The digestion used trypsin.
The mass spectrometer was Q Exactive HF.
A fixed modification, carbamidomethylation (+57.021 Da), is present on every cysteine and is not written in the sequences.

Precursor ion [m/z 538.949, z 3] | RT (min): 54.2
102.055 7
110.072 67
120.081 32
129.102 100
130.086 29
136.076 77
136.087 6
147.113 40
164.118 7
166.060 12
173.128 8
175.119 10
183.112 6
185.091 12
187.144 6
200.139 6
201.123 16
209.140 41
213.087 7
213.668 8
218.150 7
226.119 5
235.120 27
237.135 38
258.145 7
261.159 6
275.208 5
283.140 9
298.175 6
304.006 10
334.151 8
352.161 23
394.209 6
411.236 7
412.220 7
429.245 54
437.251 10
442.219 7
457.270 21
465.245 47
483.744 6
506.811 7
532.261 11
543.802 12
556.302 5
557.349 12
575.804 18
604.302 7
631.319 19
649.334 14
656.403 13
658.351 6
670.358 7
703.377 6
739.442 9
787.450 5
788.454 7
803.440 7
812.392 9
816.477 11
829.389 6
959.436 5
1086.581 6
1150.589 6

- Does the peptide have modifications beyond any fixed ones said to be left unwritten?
  Yes. Modification entry: oxidation on M8.

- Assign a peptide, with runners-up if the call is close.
  HVDIPSYM(ox)VKPGQK
Conf.: 0.99

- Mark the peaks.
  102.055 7 ?
110.072 67 immonium H
120.081 32 ?
129.102 100 y1-H2O
130.086 29 y1-NH3
136.076 77 immonium Y
136.087 6 ?
147.113 40 y1
164.118 7 ?
166.060 12 ?
173.128 8 ?
175.119 10 ?
183.112 6 ?
185.091 12 internal-PS
187.144 6 ?
200.139 6 ?
201.123 16 ?
209.140 41 a2
213.087 7 ?
213.668 8 ?
218.150 7 ?
226.119 5 ?
235.120 27 ?
237.135 38 b2
258.145 7 y2-NH3
261.159 6 ?
275.208 5 ?
283.140 9 internal-PGQ
298.175 6 internal-IPS
304.006 10 ?
334.151 8 b3-H2O
352.161 23 b3
394.209 6 ?
411.236 7 y4-H2O
412.220 7 y4-NH3
429.245 54 y4
437.251 10 a4
442.219 7 ?
457.270 21 ?
465.245 47 b4
483.744 6 ?
506.811 7 ?
532.261 11 ?
543.802 12 y10-CH4SO++
556.302 5 ?
557.349 12 ?
575.804 18 y10++
604.302 7 ?
631.319 19 b6-H2O
649.334 14 b6
656.403 13 y6
658.351 6 ?
670.358 7 ?
703.377 6 ?
739.442 9 y7-CH4SO
787.450 5 ?
788.454 7 ?
803.440 7 y7
812.392 9 b7
816.477 11 ?
829.389 6 ?
959.436 5 b8
1086.581 6 ?
1150.589 6 y10

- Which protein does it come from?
  Small ribosomal subunit protein uS4 (rpsD, A0AAI8QGD9), residues 131 to 144.

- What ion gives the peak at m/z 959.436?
  Identity of m/z 959.436: b8 - the first 8 residues (HVDIPSYM), charge 1+.

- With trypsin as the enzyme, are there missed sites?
  No missed sites.

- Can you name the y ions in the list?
  y1, y4, y6, y7 and y10.